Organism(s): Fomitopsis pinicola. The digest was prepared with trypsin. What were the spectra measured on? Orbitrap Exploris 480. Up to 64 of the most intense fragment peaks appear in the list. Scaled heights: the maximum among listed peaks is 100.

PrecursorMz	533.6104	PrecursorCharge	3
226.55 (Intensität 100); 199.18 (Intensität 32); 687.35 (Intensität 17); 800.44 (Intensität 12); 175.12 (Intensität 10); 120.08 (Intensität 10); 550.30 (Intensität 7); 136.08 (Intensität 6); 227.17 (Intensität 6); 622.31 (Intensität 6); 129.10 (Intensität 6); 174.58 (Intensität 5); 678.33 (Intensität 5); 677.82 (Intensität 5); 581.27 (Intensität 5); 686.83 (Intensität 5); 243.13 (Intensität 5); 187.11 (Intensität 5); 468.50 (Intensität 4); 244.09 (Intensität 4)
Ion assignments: {"y1 +R": 175.12, "y4 +EVF": 550.30, "y5 +H": 687.35, "y6 +L": 800.44, "y10^2": 622.31, "y11^2 +E": 686.83, "b2 +LI": 227.17, "y11-18^2": 677.82, "b10-17^2": 581.27, "a2": 199.18, "internal IE": 243.13, "internal EN": 244.09, "immonium F": 120.08, "y11-18^2 M+1": 678.33}
Best candidate: LIENDDVLHEVFR [high, 99%]
Modifications: none
Elemental formula: C71H111N19O23
Intensity explained: 50%
Bond coverage: 6 of 12
Order taken from the database: N4-V7, E10-F12